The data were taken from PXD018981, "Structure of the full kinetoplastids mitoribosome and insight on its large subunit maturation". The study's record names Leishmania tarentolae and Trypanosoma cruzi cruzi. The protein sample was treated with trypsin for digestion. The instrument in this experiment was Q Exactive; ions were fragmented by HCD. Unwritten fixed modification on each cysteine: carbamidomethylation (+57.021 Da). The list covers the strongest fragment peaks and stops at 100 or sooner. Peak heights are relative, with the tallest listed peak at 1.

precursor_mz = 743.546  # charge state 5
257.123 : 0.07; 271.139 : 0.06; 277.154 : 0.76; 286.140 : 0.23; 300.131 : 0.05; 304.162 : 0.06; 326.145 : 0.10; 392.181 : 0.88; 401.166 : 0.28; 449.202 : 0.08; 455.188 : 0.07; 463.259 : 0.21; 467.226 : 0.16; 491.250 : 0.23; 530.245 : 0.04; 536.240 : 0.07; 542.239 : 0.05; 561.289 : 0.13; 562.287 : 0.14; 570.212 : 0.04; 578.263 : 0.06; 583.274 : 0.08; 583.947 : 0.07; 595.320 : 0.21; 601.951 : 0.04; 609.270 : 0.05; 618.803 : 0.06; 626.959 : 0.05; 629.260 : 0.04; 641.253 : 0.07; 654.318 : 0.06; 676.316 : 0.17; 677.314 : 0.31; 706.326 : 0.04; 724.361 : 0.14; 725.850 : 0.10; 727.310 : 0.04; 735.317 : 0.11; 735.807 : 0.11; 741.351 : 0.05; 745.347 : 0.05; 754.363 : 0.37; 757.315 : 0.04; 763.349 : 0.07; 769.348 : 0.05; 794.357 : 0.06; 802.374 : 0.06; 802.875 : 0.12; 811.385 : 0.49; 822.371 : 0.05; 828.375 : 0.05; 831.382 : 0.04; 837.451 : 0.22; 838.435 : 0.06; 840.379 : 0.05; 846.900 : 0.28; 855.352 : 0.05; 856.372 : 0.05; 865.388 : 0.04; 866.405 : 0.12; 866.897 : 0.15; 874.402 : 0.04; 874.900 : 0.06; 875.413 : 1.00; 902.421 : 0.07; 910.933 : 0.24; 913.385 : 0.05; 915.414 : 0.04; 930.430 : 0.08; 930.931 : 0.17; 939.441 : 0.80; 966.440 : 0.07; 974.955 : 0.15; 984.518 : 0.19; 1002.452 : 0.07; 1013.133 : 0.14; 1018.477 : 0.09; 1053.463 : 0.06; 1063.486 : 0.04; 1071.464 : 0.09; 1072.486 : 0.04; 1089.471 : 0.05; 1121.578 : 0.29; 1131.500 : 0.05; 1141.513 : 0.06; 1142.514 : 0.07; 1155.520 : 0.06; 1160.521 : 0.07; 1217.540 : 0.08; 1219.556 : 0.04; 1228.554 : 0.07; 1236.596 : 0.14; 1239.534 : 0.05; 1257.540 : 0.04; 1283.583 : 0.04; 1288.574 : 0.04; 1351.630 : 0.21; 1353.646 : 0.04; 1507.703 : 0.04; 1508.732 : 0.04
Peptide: YIDVADPNNEKASSSSSAGAGANGVDDHFLEKYER
Conf.: 0.99
Modified residues: none; Elemental formula: C157H237N45O60; Theoretical neutral mass: 3712.6877 Da; Explained intensity: 77%; Bond coverage: 25 of 34; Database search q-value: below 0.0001; Source protein: Uncharacterized protein (LtaPh_2719700, A0A640KKQ5); Location: 1022-1056; Measured neutral mass: 3712.694 Da; Residues the ladder does not order: Y1-I2, P7-N9, K11-S16, E34-R35
Interpreted peaks: 257.123 int AGAG, 271.139 int NGV, 277.154 b2, 286.140 int DVA, 300.131 int GANG, 304.162 y2, 326.145 int PNN, 392.181 b3, 401.166 int DVAD, 455.188 int PNNE, 467.226 y3, 491.250 b4, 561.289 y8++, 562.287 b5, 583.947 y15+++, 595.320 y4, 618.803 y9++, 654.318 int PNNEKA, 676.316 y10++, 677.314 b6, 724.361 y5, 725.850 y11++, 754.363 y12++, 802.374 y13-H2O++, 802.875 y13-NH3++, 811.385 y13++, 837.451 y6, 846.900 y14++, 866.405 y15-H2O++, 866.897 y15-NH3++, 875.413 y15++, 902.421 y16-NH3++, 910.933 y16++, 930.430 y17-H2O++, 930.931 y17-NH3++, 939.441 y17++, 966.440 y18-NH3++, 974.955 y18++, 984.518 y7, 1002.452 b9, 1013.133 y29+++, 1018.477 y19++, 1121.578 y8, 1131.500 b10, 1236.596 y9, 1283.583 y25-NH3++, 1351.630 y10, 1507.703 y12